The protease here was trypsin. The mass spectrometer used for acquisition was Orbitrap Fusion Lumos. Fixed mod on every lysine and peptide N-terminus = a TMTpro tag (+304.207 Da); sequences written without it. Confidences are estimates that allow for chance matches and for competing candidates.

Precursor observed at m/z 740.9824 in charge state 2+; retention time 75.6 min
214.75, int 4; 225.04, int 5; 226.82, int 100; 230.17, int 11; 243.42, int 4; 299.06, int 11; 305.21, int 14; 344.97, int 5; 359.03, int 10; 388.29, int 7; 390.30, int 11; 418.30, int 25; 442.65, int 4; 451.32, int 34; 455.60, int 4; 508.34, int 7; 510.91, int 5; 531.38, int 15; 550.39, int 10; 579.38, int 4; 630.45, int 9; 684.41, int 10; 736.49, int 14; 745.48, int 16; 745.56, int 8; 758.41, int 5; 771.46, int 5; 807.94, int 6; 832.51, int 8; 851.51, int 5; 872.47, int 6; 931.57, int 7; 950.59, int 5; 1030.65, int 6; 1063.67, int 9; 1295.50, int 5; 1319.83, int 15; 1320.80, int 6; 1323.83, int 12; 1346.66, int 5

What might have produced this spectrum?
ILVN[Deamidated]SVVK (0.99)

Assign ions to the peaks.
451.32,y1
550.39,y2
736.49,y4
851.51,y5
950.59,y6
1063.67,y7
418.30,b1
531.38,b2
630.45,b3
745.48,b4
832.51,b5
931.57,b6
1030.65,b7
390.30,a1
305.21,tag ion

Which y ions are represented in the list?
y1, y2, y4, y5, y6 and y7.

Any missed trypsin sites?
No missed cleavages.

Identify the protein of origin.
Long-chain-fatty-acid--CoA ligase (fadD, Q6MM42), residues 162 to 169.

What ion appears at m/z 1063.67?
m/z 1063.67, ion y7, the last 7 residues (LVNSVVK), charge 1+.